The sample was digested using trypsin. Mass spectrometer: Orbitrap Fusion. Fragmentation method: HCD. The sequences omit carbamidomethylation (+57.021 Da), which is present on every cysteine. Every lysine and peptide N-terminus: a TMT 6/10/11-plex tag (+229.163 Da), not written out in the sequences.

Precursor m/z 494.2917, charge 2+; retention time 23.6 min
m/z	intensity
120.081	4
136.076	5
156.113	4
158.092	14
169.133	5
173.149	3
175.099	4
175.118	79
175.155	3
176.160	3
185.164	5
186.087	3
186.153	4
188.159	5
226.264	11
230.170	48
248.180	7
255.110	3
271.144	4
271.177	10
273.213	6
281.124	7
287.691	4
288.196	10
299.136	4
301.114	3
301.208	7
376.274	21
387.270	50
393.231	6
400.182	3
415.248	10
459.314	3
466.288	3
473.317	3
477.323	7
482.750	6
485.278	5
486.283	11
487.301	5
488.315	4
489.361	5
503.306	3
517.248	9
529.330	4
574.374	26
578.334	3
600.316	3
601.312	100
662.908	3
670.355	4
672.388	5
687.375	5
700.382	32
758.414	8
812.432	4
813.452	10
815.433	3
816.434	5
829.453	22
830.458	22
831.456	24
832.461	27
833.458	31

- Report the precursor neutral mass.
  (m/z − 1.00728) × 2 = 986.569 Da.

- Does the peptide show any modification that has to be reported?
  No, none to report.

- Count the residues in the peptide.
  7 residues in total.

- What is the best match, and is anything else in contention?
  ANADVIR (probable, 95%)

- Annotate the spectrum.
  y1-NH3 (158.092), y1 (175.118), int. NA (186.087), whole tag (230.170), y2-NH3 (271.177), a1 (273.213), int. NAD (301.114), b1 (301.208), y3 (387.270), int. NADV (400.182), b2 (415.248), p-H2O++ (485.278), b3 (486.283), b4 (601.312), y6-NH3 (670.355), a5 (672.388), y6 (687.375), b5 (700.382)